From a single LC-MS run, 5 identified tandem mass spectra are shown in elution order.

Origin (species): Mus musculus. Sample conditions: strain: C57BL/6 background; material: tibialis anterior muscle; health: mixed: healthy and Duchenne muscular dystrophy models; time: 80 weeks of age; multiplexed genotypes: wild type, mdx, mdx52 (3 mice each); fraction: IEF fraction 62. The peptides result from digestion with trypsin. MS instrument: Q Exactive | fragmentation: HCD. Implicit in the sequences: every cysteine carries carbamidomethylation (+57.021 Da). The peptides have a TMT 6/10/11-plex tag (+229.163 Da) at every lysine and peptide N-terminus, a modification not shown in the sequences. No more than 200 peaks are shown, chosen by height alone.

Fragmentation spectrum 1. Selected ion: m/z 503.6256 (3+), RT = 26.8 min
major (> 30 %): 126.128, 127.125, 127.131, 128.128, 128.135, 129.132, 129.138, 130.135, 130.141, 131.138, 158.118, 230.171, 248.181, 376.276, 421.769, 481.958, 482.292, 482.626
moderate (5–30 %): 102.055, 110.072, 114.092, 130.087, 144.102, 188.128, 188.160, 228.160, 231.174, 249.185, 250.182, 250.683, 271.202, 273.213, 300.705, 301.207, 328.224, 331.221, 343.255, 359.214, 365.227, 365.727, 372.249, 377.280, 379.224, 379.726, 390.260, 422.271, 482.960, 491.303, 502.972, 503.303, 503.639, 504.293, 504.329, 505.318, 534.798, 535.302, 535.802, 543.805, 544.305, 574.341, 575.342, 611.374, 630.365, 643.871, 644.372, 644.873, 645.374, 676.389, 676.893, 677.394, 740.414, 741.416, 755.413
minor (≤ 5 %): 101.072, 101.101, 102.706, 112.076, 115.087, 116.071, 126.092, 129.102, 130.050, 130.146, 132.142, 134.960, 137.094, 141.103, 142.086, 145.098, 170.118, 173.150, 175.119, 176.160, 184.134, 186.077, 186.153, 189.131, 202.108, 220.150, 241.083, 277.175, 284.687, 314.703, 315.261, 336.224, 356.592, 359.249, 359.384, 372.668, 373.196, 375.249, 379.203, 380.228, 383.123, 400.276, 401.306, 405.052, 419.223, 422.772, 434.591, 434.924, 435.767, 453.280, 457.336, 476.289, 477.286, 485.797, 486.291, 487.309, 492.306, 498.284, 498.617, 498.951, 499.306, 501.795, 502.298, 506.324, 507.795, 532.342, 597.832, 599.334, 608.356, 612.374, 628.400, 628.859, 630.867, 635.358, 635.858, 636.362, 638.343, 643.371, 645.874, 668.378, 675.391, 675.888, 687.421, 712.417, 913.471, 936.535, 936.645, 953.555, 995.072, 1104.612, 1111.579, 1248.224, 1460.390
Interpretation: LREEIM(+15.99)DK at M+1, almost certain
Molecular formula: C59[13C]8H116N14[15N]2O20S
Backbone bonds with an ion: 7 of 7
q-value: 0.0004
Source protein: Periplakin (Ppl, Q9R269)
Protein positions: 1249-1256
Species: Mus musculus
Assignments:
| m/z | ion |
|---|---|
| 376.276 | y1 +K |
| 491.303 | y2 +D |
| 638.343 | y3 +M(+15.99) |
| 343.255 | b1 +L |
| 250.182 | b2++ +R |
| 628.400 | b3 +E |
| 314.703 | b3++ |
| 379.224 | b4++ +E |
| 435.767 | b5++ +I |
| 359.249 | y1-NH3 |
| 574.341 | y3-CH4SO |
| 687.421 | y4-CH4SO |
| 611.374 | b3-NH3 |
| 740.414 | b4-NH3 |
| 315.261 | a1 |
| 481.958 | parent-CH4SO+++ |
| 102.055 | imm(E) |
| 230.171 | intact tag |
| 126.128 | tag reporter |
| 127.125 | tag reporter |
| 127.131 | tag reporter |
| 128.128 | tag reporter |
| 128.135 | tag reporter |
| 129.132 | tag reporter |
| 129.138 | tag reporter |
| 130.135 | tag reporter |
| 130.141 | tag reporter |
| 130.146 | tag reporter |
| 131.138 | tag reporter |
| 132.142 | tag reporter isotope |
| 231.174 | intact tag isotope |
| 250.683 | b2++ isotope |
| 377.280 | y1 isotope |
| 379.726 | b4++ isotope |
| 380.228 | b4++ 2nd isotope |
| 482.292 | parent-CH4SO+++ isotope |
| 482.626 | parent-CH4SO+++ 2nd isotope |
| 482.960 | parent-CH4SO+++ 3rd isotope |
| 492.306 | y2 isotope |
| 575.342 | y3-CH4SO isotope |
| 612.374 | b3-NH3 isotope |
| 741.416 | b4-NH3 isotope |

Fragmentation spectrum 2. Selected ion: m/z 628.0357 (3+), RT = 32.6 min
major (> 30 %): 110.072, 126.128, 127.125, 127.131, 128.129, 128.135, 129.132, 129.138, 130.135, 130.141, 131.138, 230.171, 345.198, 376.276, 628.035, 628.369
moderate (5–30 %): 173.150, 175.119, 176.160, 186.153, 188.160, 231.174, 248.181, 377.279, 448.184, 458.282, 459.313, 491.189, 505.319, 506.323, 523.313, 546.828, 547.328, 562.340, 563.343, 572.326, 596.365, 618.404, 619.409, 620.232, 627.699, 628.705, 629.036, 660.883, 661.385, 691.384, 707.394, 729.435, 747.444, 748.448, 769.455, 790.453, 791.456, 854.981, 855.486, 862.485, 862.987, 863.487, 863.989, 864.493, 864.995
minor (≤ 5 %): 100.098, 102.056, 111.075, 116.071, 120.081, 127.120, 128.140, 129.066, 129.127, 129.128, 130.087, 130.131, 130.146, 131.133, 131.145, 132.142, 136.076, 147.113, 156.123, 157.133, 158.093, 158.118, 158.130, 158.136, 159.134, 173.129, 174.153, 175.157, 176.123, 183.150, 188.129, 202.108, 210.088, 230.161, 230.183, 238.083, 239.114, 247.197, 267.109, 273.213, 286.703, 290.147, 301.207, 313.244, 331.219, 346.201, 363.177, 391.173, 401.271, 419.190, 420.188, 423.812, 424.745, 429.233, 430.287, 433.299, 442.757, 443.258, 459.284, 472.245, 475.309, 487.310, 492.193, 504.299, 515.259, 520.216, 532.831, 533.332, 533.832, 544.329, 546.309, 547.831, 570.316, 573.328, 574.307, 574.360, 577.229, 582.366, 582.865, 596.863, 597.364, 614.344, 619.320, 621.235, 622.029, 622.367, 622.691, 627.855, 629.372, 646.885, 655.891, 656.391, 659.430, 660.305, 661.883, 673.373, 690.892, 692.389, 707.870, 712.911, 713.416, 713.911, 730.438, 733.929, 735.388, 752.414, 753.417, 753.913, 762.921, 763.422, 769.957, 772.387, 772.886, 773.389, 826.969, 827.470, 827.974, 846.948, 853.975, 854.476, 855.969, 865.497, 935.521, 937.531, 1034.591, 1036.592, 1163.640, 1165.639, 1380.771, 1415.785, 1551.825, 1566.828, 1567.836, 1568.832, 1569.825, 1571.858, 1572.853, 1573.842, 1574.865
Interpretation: DLNYKVEGEK, almost certain
Molecular formula: C76[13C]12H143N16[15N]3O25
Backbone bonds with an ion: 9 of 9
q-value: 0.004
Assignments:
| m/z | ion |
|---|---|
| 376.276 | y1 +K |
| 505.319 | y2 +E |
| 562.340 | y3 +G |
| 691.384 | y4 +E |
| 790.453 | y5 +V |
| 574.360 | y6++ +K |
| 655.891 | y7++ +Y |
| 712.911 | y8++ +N |
| 769.455 | y9++ +L |
| 345.198 | b1 +D |
| 458.282 | b2 +L |
| 572.326 | b3 +N |
| 735.388 | b4 +Y |
| 546.828 | b5++ +K |
| 596.365 | b6++ +V |
| 660.883 | b7++ +E |
| 753.913 | b9++ +GE |
| 487.310 | y2-H2O |
| 673.373 | y4-H2O |
| 646.885 | y7-H2O++ |
| 430.287 | a2 |
| 544.329 | a3 |
| 707.394 | a4 |
| 622.029 | parent-H2O+++ |
| 628.035 | parent+++ |
| 102.056 | imm(E) |
| 136.076 | imm(Y) |
| 230.171 | intact tag |
| 126.128 | tag reporter |
| 127.120 | tag reporter |
| 127.125 | tag reporter |
| 127.131 | tag reporter |
| 128.129 | tag reporter |
| 128.135 | tag reporter |
| 128.140 | tag reporter |
| 129.127 | tag reporter |
| 129.128 | tag reporter |
| 129.132 | tag reporter |
| 129.138 | tag reporter |
| 130.131 | tag reporter |
| 130.135 | tag reporter |
| 130.141 | tag reporter |
| 130.146 | tag reporter |
| 131.133 | tag reporter |
| 131.138 | tag reporter |
| 131.145 | tag reporter |
| 132.142 | tag reporter isotope |
| 231.174 | intact tag isotope |
| 346.201 | b1 isotope |
| 377.279 | y1 isotope |
| 459.284 | b2 isotope |
| 506.323 | y2 isotope |
| 547.328 | b5++ isotope |
| 547.831 | b5++ 2nd isotope |
| 563.343 | y3 isotope |
| 573.328 | b3 isotope |
| 596.863 | b6++ isotope |
| 597.364 | b6++ 2nd isotope |
| 622.367 | parent-H2O+++ isotope |
| 628.369 | parent+++ isotope |
| 628.705 | parent+++ 2nd isotope |
| 629.036 | parent+++ 3rd isotope |
| 656.391 | y7++ isotope |
| 661.385 | b7++ isotope |
| 661.883 | b7++ 2nd isotope |
| 692.389 | y4 isotope |
| 713.416 | y8++ isotope |
| 713.911 | y8++ 2nd isotope |
| 769.957 | y9++ isotope |
| 791.456 | y5 isotope |

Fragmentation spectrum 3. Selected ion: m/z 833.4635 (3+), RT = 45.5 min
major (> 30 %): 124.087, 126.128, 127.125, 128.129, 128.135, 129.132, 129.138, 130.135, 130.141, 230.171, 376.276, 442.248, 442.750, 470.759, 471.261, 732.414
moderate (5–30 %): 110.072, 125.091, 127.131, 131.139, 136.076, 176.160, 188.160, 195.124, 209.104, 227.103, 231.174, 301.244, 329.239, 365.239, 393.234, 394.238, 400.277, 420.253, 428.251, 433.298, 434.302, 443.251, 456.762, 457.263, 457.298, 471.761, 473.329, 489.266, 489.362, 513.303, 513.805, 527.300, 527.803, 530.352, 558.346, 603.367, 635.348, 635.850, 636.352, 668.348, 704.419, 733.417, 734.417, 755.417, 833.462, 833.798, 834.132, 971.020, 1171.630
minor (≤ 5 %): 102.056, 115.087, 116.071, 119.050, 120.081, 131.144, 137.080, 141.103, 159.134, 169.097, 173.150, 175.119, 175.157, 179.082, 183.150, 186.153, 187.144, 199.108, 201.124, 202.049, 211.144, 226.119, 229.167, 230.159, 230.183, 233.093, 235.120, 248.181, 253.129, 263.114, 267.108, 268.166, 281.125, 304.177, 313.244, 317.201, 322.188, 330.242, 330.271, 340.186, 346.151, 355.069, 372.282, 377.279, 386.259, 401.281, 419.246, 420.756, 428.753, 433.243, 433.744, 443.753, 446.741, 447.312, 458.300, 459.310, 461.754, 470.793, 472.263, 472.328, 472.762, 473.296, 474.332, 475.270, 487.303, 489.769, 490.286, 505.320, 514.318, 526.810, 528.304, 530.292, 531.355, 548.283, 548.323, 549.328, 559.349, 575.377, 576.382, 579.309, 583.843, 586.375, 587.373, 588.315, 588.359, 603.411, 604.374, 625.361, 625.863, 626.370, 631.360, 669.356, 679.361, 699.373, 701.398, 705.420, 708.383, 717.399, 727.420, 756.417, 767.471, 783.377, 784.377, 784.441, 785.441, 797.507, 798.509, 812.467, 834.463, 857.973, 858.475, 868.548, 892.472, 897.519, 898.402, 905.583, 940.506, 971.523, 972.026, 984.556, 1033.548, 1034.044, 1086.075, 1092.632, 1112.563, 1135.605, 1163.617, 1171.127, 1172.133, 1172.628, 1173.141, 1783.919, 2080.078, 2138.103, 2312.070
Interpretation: VAGTPELSVEW(+31.99)YKDGK, highly likely
Molecular formula: C105[13C]12H183N22[15N]3O34
Backbone bonds with an ion: 12 of 15
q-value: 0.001
Source protein: Titin (Ttn, A2ASS6)
Protein positions: 6615-6630
Species: Mus musculus
Assignments:
| m/z | ion |
|---|---|
| 376.276 | y1 +K |
| 433.298 | y2 +G |
| 548.323 | y3 +D |
| 905.583 | y4 +K |
| 708.383 | y7++ +EW(+31.99)Y |
| 857.973 | y10++ +LSV |
| 971.020 | y12++ +PE |
| 329.239 | b1 +V |
| 400.277 | b2 +A |
| 457.298 | b3 +G |
| 558.346 | b4 +T |
| 784.441 | b6 +PE |
| 897.519 | b7 +L |
| 984.556 | b8 +S |
| 1033.548 | b14++ |
| 635.348 | y6-NH3++ |
| 699.373 | y7-H2O++ |
| 301.244 | a1 |
| 372.282 | a2 |
| 530.352 | a4 |
| 833.462 | parent+++ |
| 102.056 | imm(E) |
| 136.076 | imm(Y) |
| 230.171 | intact tag |
| 126.128 | tag reporter |
| 127.125 | tag reporter |
| 127.131 | tag reporter |
| 128.129 | tag reporter |
| 128.135 | tag reporter |
| 129.132 | tag reporter |
| 129.138 | tag reporter |
| 130.135 | tag reporter |
| 130.141 | tag reporter |
| 131.139 | tag reporter |
| 131.144 | tag reporter |
| 137.080 | imm(Y) isotope |
| 231.174 | intact tag isotope |
| 330.242 | b1 isotope |
| 377.279 | y1 isotope |
| 401.281 | b2 isotope |
| 434.302 | y2 isotope |
| 458.300 | b3 isotope |
| 531.355 | a4 isotope |
| 549.328 | y3 isotope |
| 559.349 | b4 isotope |
| 635.850 | y6-NH3++ isotope |
| 636.352 | y6-NH3++ 2nd isotope |
| 785.441 | b6 isotope |
| 833.798 | parent+++ isotope |
| 834.132 | parent+++ 2nd isotope |
| 834.463 | parent+++ 3rd isotope |
| 858.475 | y10++ isotope |
| 971.523 | y12++ isotope |
| 972.026 | y12++ 2nd isotope |
| 1034.044 | b14++ isotope |

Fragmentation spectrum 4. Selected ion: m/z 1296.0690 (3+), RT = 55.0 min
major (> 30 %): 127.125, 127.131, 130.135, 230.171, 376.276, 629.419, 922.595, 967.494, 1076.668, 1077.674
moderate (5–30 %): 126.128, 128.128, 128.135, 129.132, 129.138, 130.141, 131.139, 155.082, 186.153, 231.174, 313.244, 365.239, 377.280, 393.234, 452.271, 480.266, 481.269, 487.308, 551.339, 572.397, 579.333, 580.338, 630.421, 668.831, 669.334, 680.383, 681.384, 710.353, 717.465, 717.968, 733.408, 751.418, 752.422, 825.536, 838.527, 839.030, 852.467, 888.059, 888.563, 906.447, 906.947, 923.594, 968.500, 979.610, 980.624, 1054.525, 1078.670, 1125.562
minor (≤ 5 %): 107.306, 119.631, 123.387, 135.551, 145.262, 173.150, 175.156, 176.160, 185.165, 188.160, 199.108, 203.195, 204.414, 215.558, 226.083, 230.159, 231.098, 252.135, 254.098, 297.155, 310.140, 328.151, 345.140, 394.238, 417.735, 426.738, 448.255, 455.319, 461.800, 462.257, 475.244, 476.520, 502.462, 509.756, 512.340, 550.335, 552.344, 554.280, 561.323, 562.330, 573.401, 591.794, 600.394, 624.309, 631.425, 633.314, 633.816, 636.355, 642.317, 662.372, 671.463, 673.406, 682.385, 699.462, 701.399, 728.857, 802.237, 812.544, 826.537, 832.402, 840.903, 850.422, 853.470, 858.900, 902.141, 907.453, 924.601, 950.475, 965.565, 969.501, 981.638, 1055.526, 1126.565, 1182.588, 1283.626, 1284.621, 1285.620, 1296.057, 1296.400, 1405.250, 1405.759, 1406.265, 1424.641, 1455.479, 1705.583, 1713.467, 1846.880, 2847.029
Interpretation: YSVTATN(+0.98)SAGTATENLSVIVLEKPGPPVGPVK at M+1, highly likely
Molecular formula: C166[13C]12H293N38[15N]3O54
Backbone bonds with an ion: 21 of 31
Source protein: Titin (Ttn, A2ASS6)
Protein positions: 26171-26202
Species: Mus musculus
Assignments:
| m/z | ion |
|---|---|
| 376.276 | y1 +K |
| 572.397 | y3 +PV |
| 629.419 | y4 +G |
| 825.536 | y6 +PV |
| 922.595 | y7 +P |
| 461.800 | y7++ |
| 979.610 | y8 +G |
| 1076.668 | y9 +P |
| 717.465 | y10++ +K |
| 838.527 | y12++ +LE |
| 888.059 | y13++ +V |
| 393.234 | b1 +Y |
| 480.266 | b2 +S |
| 579.333 | b3 +V |
| 680.383 | b4 +T |
| 751.418 | b5 +A |
| 852.467 | b6 +T |
| 967.494 | b7 +N(+0.98) |
| 1054.525 | b8 +S |
| 1125.562 | b9 +A |
| 1182.588 | b10 +G |
| 1283.626 | b11 +T |
| 462.257 | b2-H2O |
| 561.323 | b3-H2O |
| 662.372 | b4-H2O |
| 733.408 | b5-H2O |
| 950.475 | b7-NH3 |
| 365.239 | a1 |
| 452.271 | a2 |
| 551.339 | a3 |
| 155.082 | PG internal |
| 231.098 | TE internal |
| 252.135 | PGP internal |
| 345.140 | TEN internal |
| 448.255 | PGPPV internal |
| 455.319 | KP internal |
| 487.308 | EK internal |
| 512.340 | KPG internal |
| 600.394 | LEK internal |
| 699.462 | VLEK internal |
| 230.171 | intact tag |
| 126.128 | tag reporter |
| 127.125 | tag reporter |
| 127.131 | tag reporter |
| 128.128 | tag reporter |
| 128.135 | tag reporter |
| 129.132 | tag reporter |
| 129.138 | tag reporter |
| 130.135 | tag reporter |
| 130.141 | tag reporter |
| 131.139 | tag reporter |
| 231.174 | intact tag isotope |
| 377.280 | y1 isotope |
| 394.238 | b1 isotope |
| 481.269 | b2 isotope |
| 552.344 | a3 isotope |
| 562.330 | b3-H2O isotope |
| 573.401 | y3 isotope |
| 580.338 | b3 isotope |
| 630.421 | y4 isotope |
| 631.425 | y4 2nd isotope |
| 681.384 | b4 isotope |
| 682.385 | b4 2nd isotope |
| 717.968 | y10++ isotope |
| 752.422 | b5 isotope |
| 826.537 | y6 isotope |
| 839.030 | y12++ isotope |
| 853.470 | b6 isotope |
| 888.563 | y13++ isotope |
| 923.594 | y7 isotope |
| 924.601 | y7 2nd isotope |
| 968.500 | b7 isotope |
| 969.501 | b7 2nd isotope |
| 1055.526 | b8 isotope |
| 1077.674 | y9 isotope |
| 1078.670 | y9 2nd isotope |
| 1126.565 | b9 isotope |
| 1284.621 | b11 isotope |
| 1285.620 | b11 2nd isotope |

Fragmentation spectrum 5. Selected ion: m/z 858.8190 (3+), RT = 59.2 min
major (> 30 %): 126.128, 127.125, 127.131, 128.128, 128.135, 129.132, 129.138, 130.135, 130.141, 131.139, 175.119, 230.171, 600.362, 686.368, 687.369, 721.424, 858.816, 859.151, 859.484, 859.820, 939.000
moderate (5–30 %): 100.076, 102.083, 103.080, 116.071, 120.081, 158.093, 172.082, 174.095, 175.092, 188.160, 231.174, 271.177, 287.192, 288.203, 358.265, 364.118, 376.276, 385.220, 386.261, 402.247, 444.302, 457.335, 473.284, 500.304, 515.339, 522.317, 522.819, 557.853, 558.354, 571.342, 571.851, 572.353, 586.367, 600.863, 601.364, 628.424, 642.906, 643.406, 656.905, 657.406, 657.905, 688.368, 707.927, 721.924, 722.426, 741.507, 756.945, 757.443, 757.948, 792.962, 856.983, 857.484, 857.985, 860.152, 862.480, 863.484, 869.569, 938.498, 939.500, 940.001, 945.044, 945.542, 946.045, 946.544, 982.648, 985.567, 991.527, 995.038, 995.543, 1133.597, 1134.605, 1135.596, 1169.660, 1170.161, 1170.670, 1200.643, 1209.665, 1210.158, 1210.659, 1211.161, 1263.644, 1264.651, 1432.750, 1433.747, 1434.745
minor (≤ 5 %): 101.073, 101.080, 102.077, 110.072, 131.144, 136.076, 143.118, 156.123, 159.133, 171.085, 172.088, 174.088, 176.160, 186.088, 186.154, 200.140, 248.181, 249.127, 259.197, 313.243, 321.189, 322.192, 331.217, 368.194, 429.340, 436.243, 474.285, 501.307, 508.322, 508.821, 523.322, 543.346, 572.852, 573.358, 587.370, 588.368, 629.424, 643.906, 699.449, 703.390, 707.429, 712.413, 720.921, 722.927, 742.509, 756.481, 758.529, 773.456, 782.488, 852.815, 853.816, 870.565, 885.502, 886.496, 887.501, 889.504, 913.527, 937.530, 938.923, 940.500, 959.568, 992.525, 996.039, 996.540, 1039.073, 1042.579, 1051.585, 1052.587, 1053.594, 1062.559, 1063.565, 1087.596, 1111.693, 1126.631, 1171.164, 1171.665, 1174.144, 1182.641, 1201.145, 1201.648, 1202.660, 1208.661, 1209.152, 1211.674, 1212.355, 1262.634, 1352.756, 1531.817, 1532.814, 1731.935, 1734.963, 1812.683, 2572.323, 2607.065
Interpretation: GVNADKVGIEAAEM(+31.99)LLANLR, highly likely
Molecular formula: C105[13C]8H194N28[15N]2O35S
Backbone bonds with an ion: 19 of 19
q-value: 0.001
Source protein: RNA 3'-terminal phosphate cyclase (RtcA, Q9D7H3)
Protein positions: 267-286
Species: Mus musculus
Assignments:
| m/z | ion |
|---|---|
| 175.119 | y1 +R |
| 288.203 | y2 +L |
| 402.247 | y3 +N |
| 473.284 | y4 +A |
| 586.367 | y5 +L |
| 699.449 | y6 +L |
| 862.480 | y7 +M(+31.99) |
| 991.527 | y8 +E |
| 1062.559 | y9 +A |
| 1133.597 | y10 +A |
| 1262.634 | y11 +E |
| 1432.750 | y13 +GI |
| 1531.817 | y14 +V |
| 945.044 | y15++ +K |
| 287.192 | b1 +G |
| 386.261 | b2 +V |
| 500.304 | b3 +N |
| 571.342 | b4 +A |
| 686.368 | b5 +D |
| 522.317 | b6++ +K |
| 571.851 | b7++ +V |
| 600.362 | b8++ +G |
| 656.905 | b9++ +I |
| 721.424 | b10++ +E |
| 756.945 | b11++ +A |
| 856.983 | b13++ +AE |
| 938.498 | b14++ +M(+31.99) |
| 995.038 | b15++ +L |
| 1051.585 | b16++ +L |
| 158.093 | y1-NH3 |
| 271.177 | y2-NH3 |
| 385.220 | y3-NH3 |
| 712.413 | b10-H2O++ |
| 1042.579 | b16-H2O++ |
| 259.197 | a1 |
| 358.265 | a2 |
| 543.346 | a4 |
| 852.815 | parent-H2O+++ |
| 858.816 | parent+++ |
| 186.088 | NA internal |
| 364.118 | AEM(+31.99) internal |
| 429.340 | KV-CO internal |
| 457.335 | KV internal |
| 230.171 | intact tag |
| 126.128 | tag reporter |
| 127.125 | tag reporter |
| 127.131 | tag reporter |
| 128.128 | tag reporter |
| 128.135 | tag reporter |
| 129.132 | tag reporter |
| 129.138 | tag reporter |
| 130.135 | tag reporter |
| 130.141 | tag reporter |
| 131.139 | tag reporter |
| 131.144 | tag reporter |
| 231.174 | intact tag isotope |
| 474.285 | y4 isotope |
| 501.307 | b3 isotope |
| 522.819 | b6++ isotope |
| 523.322 | b6++ 2nd isotope |
| 572.353 | b7++ isotope |
| 572.852 | b7++ 2nd isotope |
| 573.358 | b7++ 3rd isotope |
| 587.370 | y5 isotope |
| 600.863 | b8++ isotope |
| 601.364 | b8++ 2nd isotope |
| 657.406 | b9++ isotope |
| 657.905 | b9++ 2nd isotope |
| 687.369 | b5 isotope |
| 688.368 | b5 2nd isotope |
| 721.924 | b10++ isotope |
| 722.426 | b10++ 2nd isotope |
| 722.927 | b10++ 3rd isotope |
| 757.443 | b11++ isotope |
| 757.948 | b11++ 2nd isotope |
| 857.484 | b13++ isotope |
| 857.985 | b13++ 2nd isotope |
| 859.151 | parent+++ isotope |
| 859.484 | parent+++ 2nd isotope |
| 859.820 | parent+++ 3rd isotope |
| 863.484 | y7 isotope |
| 939.000 | b14++ isotope |
| 939.500 | b14++ 2nd isotope |
| 940.001 | b14++ 3rd isotope |
| 945.542 | y15++ isotope |
| 946.045 | y15++ 2nd isotope |
| 946.544 | y15++ 3rd isotope |
| 992.525 | y8 isotope |
| 995.543 | b15++ isotope |
| 996.039 | b15++ 2nd isotope |
| 996.540 | b15++ 3rd isotope |
| 1134.605 | y10 isotope |
| 1433.747 | y13 isotope |
| 1434.745 | y13 2nd isotope |
| 1532.814 | y14 isotope |